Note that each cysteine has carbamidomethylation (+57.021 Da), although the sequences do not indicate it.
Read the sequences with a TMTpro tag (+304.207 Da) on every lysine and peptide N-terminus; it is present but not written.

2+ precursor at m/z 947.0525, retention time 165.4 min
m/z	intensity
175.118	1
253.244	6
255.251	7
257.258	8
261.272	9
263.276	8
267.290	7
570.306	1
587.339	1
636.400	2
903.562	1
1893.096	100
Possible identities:
  FALGLSGGSLVPMLAR [0.60]
Precursor neutral mass: 1892.090 Da
Annotation: 175.118 [y1]; 570.306 [y5-NH3]; 587.339 [y5]; 636.400 [b3]; 1893.096 [precursor]

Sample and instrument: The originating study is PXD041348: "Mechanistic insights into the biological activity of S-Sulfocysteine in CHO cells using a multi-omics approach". The sample was obtained from Cricetulus griseus. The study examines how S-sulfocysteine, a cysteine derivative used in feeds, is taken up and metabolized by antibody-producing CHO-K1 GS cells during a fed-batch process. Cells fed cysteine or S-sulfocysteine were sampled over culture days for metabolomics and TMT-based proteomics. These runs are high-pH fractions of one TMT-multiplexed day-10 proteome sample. Conditions of this sample: run type: fraction series; strain: CHO-K1 GS; material: cells; extract: tryptic peptides, high pH reversed-phase fraction; fraction: fraction 4. Digestion: trypsin. The measurements were made on timsTOF Pro.